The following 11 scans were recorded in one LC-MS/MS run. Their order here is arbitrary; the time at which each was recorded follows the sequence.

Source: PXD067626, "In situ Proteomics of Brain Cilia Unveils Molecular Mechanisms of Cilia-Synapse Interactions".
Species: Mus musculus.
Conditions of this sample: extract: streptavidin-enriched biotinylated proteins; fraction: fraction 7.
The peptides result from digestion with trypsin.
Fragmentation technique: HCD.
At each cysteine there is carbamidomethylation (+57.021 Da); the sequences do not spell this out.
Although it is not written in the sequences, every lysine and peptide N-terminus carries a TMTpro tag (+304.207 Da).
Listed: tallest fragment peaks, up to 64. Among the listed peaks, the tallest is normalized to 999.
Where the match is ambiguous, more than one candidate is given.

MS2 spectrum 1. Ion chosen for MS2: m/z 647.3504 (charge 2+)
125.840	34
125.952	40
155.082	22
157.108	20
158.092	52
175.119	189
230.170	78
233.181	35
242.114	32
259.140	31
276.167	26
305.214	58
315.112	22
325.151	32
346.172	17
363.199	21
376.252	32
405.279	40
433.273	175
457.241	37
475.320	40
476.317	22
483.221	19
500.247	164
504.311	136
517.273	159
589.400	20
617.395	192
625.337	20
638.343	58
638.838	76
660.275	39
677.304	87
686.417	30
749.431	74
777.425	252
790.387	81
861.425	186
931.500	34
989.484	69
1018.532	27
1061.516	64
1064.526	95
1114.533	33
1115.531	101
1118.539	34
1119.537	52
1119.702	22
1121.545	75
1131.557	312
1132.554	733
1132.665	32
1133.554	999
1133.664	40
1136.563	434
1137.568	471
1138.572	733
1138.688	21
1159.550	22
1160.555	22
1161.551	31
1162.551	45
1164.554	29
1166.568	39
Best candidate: QALCPGSTR (99%)
Marked peaks: y1-H2O at 157.11; y1-NH3 at 158.09; y1 at 175.12; internal PGS at 242.11; y5++ at 259.14; y2 at 276.17; tag ion at 305.21; internal CPG at 315.11; y3-NH3 at 346.17; y3 at 363.20; a1 at 405.28; b1 at 433.27; a2 at 476.32; y5-NH3 at 500.25; b2 at 504.31; y5 at 517.27; a3 at 589.40; b3 at 617.40; parent-H2O++ at 638.34; parent-NH3++ at 638.84; y6-NH3 at 660.28; y6 at 677.30; a4 at 749.43; b4 at 777.43; y7 at 790.39; y8 at 861.43; b6 at 931.50; b7 at 1018.53
Eluted at 13.8 min

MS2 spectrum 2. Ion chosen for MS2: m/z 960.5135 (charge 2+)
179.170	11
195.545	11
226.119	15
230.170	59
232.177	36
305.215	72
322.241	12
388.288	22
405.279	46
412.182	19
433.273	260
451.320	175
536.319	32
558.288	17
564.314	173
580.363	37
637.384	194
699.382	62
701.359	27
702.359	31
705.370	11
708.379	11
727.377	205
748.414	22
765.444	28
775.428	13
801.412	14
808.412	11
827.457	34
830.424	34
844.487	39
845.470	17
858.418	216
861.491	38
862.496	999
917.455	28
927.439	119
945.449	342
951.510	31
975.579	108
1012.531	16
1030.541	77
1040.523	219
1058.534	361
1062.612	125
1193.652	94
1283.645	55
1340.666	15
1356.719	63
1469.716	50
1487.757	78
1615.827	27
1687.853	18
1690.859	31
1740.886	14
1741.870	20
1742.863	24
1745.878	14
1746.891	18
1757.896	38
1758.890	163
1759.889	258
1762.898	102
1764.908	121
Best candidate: QMYMSLPQGEK (99%)
Marked peaks: internal PQ at 226.12; tag ion at 305.22; a1 at 405.28; internal PQGE at 412.18; b1 at 433.27; y1 at 451.32; a2 at 536.32; b2 at 564.31; y2 at 580.36; y3 at 637.38; a3 at 699.38; b3 at 727.38; y4-NH3 at 748.41; y4 at 765.44; a4 at 830.42; y5-H2O at 844.49; y5-NH3 at 845.47; b4 at 858.42; y5 at 862.50; a5 at 917.46; b5-H2O at 927.44; b5 at 945.45; parent-H2O++ at 951.51; y6 at 975.58; a6 at 1030.54; b6-H2O at 1040.52; b6 at 1058.53; y7 at 1062.61; y8 at 1193.65; b8 at 1283.65; b9 at 1340.67; y9 at 1356.72; b10 at 1469.72; y10 at 1487.76
Eluted at 56.1 min

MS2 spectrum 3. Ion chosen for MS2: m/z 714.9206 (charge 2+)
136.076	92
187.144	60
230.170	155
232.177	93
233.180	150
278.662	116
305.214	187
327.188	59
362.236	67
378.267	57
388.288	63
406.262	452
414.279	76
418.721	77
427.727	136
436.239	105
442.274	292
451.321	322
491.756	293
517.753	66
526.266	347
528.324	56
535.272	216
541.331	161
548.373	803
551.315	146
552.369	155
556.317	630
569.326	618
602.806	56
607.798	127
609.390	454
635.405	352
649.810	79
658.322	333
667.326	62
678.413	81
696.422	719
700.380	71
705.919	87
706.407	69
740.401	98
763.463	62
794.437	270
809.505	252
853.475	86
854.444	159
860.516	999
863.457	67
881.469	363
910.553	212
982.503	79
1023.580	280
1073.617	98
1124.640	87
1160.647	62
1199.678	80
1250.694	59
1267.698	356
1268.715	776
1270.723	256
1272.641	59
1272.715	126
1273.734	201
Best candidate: TYPQSPK (99%)
Marked peaks: immonium Y at 136.08; tag ion at 305.21; a1 at 378.27; b1 at 406.26; y1 at 451.32; a2 at 541.33; y2 at 548.37; b2-H2O at 551.32; b2 at 569.33; y3 at 635.41; parent-H2O++ at 705.92; parent-NH3++ at 706.41; y4 at 763.46; b4 at 794.44; a5 at 853.48; y5 at 860.52; b5-H2O at 863.46; b5 at 881.47; y6 at 1023.58
Eluted at 21.3 min

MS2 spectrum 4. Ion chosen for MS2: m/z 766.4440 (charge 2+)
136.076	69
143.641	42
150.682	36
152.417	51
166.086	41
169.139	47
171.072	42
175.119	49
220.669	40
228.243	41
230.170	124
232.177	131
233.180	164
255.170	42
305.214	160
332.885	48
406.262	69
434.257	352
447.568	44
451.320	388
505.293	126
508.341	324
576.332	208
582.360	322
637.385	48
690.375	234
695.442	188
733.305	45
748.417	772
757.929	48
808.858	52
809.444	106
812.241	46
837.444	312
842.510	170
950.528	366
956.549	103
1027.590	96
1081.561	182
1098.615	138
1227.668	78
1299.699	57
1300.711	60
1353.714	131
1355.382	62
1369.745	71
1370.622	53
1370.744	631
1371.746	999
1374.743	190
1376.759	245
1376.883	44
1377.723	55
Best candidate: EAANFIMK (99%)
Marked peaks: tag ion at 305.21; a1 at 406.26; b1 at 434.26; y1 at 451.32; b2 at 505.29; b3 at 576.33; y2 at 582.36; b4 at 690.38; y3 at 695.44; parent-NH3++ at 757.93; a5 at 809.44; b5 at 837.44; y4 at 842.51; b6 at 950.53; y5 at 956.55; y6 at 1027.59; b7 at 1081.56; y7 at 1098.62
Eluted at 57.9 min

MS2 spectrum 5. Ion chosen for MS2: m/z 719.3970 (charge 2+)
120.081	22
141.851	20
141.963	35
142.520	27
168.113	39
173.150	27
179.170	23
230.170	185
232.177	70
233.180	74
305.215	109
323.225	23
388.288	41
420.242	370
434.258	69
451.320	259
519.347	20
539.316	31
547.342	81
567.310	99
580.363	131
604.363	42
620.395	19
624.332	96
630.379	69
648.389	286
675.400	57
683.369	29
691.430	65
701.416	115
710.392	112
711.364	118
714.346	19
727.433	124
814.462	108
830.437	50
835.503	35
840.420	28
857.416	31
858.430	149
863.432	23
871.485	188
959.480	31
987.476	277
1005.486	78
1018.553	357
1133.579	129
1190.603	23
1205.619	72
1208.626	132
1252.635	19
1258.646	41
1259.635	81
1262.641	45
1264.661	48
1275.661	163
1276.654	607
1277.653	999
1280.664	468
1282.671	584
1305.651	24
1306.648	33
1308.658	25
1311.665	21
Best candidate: DFGSFEK (99%)
Marked peaks: immonium F at 120.08; tag ion at 305.22; b1 at 420.24; y1 at 451.32; a2 at 539.32; b2 at 567.31; y2 at 580.36; b3 at 624.33; a4 at 683.37; parent-H2O++ at 710.39; b4 at 711.36; y3 at 727.43; y4 at 814.46; a5 at 830.44; b5-H2O at 840.42; b5 at 858.43; y5 at 871.49; a6 at 959.48; b6 at 987.48; y6 at 1018.55
Eluted at 49.5 min

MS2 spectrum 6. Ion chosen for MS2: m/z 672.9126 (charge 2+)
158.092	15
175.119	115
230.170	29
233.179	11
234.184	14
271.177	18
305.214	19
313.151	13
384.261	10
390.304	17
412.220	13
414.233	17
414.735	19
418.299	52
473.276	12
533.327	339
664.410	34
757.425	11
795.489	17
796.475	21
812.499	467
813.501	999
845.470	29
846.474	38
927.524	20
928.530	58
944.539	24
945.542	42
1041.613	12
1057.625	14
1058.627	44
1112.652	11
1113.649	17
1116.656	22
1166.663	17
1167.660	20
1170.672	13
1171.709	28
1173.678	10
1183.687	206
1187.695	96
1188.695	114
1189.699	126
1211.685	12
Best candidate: LDPGSAVLLR (99%)
Marked peaks: y1-NH3 at 158.09; y1 at 175.12; y2-NH3 at 271.18; tag ion at 305.21; internal PGSA at 313.15; y3-NH3 at 384.26; a1 at 390.30; internal PGSAV at 412.22; b1 at 418.30; b2 at 533.33; y8 at 812.50; b6 at 845.47; y9 at 927.52; b7 at 944.54; b8 at 1057.63
Eluted at 62.1 min

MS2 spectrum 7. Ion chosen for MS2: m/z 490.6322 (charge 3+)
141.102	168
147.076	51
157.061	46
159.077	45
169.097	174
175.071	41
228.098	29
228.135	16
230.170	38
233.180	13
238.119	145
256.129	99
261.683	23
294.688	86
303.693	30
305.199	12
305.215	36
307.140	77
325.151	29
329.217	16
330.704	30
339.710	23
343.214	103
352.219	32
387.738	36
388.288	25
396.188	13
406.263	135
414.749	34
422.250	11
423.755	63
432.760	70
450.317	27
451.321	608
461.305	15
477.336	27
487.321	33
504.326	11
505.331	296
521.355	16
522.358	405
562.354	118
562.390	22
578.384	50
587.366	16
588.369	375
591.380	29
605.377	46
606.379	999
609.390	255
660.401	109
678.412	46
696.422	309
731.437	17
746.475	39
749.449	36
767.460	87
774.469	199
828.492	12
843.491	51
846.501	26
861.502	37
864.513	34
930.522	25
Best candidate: TVTPASSAK (99%)
Marked peaks: internal PA-CO at 141.10; internal SS-CO at 147.08; internal SS-H2O at 157.06; internal AS at 159.08; internal PA at 169.10; internal SS at 175.07; internal PAS-H2O at 238.12; internal PAS at 256.13; y2++ at 261.68; y3++ at 305.20; tag ion at 305.22; y4-H2O++ at 339.71; b1 at 406.26; y6-H2O++ at 423.76; y6++ at 432.76; y1 at 451.32; a2 at 477.34; b2-H2O at 487.32; b2 at 505.33; y2 at 522.36; a3 at 578.38; b3-H2O at 588.37; y3-H2O at 591.38; b3 at 606.38; y3 at 609.39; y4-H2O at 678.41; y4 at 696.42; a5 at 746.48; y5-H2O at 749.45; y5 at 767.46; b5 at 774.47; b6-H2O at 843.49; y6-H2O at 846.50; b6 at 861.50; y6 at 864.51; b7-H2O at 930.52
Eluted at 19.8 min

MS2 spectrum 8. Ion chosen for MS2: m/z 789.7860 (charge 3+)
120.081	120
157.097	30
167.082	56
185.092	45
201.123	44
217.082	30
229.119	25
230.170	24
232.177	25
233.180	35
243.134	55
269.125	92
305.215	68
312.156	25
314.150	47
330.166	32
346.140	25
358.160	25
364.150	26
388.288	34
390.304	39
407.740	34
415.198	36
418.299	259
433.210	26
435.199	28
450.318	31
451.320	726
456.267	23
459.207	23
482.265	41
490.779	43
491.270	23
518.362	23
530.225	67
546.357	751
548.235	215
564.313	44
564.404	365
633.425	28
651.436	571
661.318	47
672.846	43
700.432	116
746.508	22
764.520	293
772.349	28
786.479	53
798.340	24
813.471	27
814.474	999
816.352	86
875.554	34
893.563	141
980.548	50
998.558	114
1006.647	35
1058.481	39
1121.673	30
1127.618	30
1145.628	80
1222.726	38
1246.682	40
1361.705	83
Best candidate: IQPGNPSFTDLELSLK (99%)
Marked peaks: immonium F at 120.08; internal PS-CO at 157.10; internal PS-H2O at 167.08; internal PS at 185.09; internal LS at 201.12; internal TD at 217.08; internal DL at 229.12; internal LE at 243.13; internal PGN at 269.13; tag ion at 305.22; internal TDL-H2O at 312.16; internal TDL at 330.17; internal FTD-H2O at 346.14; internal DLE at 358.16; internal FTD at 364.15; a1 at 390.30; b1 at 418.30; internal PSFT at 433.21; y1 at 451.32; internal TDLE at 459.21; a2 at 518.36; b2 at 546.36; internal PSFTD at 548.24; y2 at 564.40; y3-H2O at 633.43; y3 at 651.44; internal PSFTDL at 661.32; b4 at 700.43; y4-H2O at 746.51; y4 at 764.52; a5 at 786.48; b5 at 814.47; y5-H2O at 875.55; y5 at 893.56; b7-H2O at 980.55; b7 at 998.56; y6 at 1006.65; y7 at 1121.67; b8-H2O at 1127.62; b8 at 1145.63; y8 at 1222.73; b9 at 1246.68; b10 at 1361.71
Eluted at 78.1 min

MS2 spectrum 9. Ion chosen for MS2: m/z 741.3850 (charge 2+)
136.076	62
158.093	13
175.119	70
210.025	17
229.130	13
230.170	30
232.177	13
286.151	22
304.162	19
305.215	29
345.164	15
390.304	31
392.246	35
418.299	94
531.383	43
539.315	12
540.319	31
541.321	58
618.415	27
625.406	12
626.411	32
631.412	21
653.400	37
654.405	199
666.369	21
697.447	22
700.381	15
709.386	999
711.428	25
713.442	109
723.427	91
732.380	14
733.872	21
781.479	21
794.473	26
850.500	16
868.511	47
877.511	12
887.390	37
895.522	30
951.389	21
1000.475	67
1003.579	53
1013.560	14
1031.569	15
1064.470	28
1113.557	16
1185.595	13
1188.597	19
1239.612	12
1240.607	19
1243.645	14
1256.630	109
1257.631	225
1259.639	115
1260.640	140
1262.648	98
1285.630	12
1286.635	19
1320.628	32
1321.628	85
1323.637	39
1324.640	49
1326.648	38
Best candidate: LISYSYM(+15.99)ER (99%)
Marked peaks: immonium Y at 136.08; y1-NH3 at 158.09; y1 at 175.12; y2-H2O at 286.15; y2 at 304.16; tag ion at 305.22; a1 at 390.30; b1 at 418.30; b2 at 531.38; b3 at 618.42; parent-CH4SO++ at 709.39; parent-H2O++ at 732.38; b4 at 781.48; b5-H2O at 850.50; b5 at 868.51; y7-CH4SO at 887.39; y7 at 951.39; y8-CH4SO at 1000.48; a6 at 1003.58; b6-H2O at 1013.56; b6 at 1031.57; y8 at 1064.47
Eluted at 44.3 min

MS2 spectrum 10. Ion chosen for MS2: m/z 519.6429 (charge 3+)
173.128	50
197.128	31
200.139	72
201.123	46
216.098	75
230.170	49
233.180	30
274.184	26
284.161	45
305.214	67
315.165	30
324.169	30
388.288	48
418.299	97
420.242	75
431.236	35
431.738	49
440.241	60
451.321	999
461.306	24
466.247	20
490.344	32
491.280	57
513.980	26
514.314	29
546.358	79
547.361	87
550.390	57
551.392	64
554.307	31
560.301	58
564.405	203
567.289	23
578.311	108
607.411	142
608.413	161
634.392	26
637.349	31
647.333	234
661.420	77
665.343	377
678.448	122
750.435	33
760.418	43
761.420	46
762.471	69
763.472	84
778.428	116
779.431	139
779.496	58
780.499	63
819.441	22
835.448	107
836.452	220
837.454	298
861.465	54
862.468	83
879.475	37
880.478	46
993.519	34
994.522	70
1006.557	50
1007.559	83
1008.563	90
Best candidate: DASSLTNLK (99%)
Marked peaks: internal SL-CO at 173.13; internal SL at 201.12; internal TN at 216.10; tag ion at 305.21; b1 at 420.24; y1 at 451.32; b2 at 491.28; b3-H2O at 560.30; y2 at 564.41; b3 at 578.31; a4 at 637.35; b4-H2O at 647.33; y3-NH3 at 661.42; b4 at 665.34; y3 at 678.45; a5 at 750.44; b5-H2O at 760.42; y4-NH3 at 762.47; b5 at 778.43; y4 at 779.50; b6-H2O at 861.47; b6 at 879.48; b7 at 993.52
Eluted at 45.4 min

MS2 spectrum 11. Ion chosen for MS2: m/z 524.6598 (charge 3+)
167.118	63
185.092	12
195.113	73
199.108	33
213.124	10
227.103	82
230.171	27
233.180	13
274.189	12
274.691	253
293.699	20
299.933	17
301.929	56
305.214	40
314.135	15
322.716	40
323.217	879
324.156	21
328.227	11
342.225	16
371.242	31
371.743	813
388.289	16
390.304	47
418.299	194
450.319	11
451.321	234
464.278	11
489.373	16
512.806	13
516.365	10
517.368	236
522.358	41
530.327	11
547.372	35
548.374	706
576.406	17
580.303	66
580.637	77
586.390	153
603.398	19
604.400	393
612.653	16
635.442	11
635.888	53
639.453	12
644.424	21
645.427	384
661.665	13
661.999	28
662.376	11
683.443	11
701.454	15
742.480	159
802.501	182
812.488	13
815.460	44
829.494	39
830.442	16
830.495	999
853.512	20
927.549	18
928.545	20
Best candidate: LVSPEPPPK (99%)
Marked peaks: internal PP-CO at 167.12; internal SP at 185.09; internal PP at 195.11; internal PE-CO at 199.11; internal PE at 227.10; y2++ at 274.69; tag ion at 305.21; internal SPE at 314.14; y3++ at 323.22; internal PEP at 324.16; y4++ at 371.74; a1 at 390.30; b1 at 418.30; y1 at 451.32; a2 at 489.37; b2 at 517.37; y2 at 548.37; a3 at 576.41; b3-H2O at 586.39; b3 at 604.40; y3 at 645.43; b4-H2O at 683.44; b4 at 701.45; y4 at 742.48; a5 at 802.50; b5-H2O at 812.49; b5 at 830.50; y5-H2O at 853.51; b6 at 927.55; b6 isotope at 928.55
Eluted at 44.9 min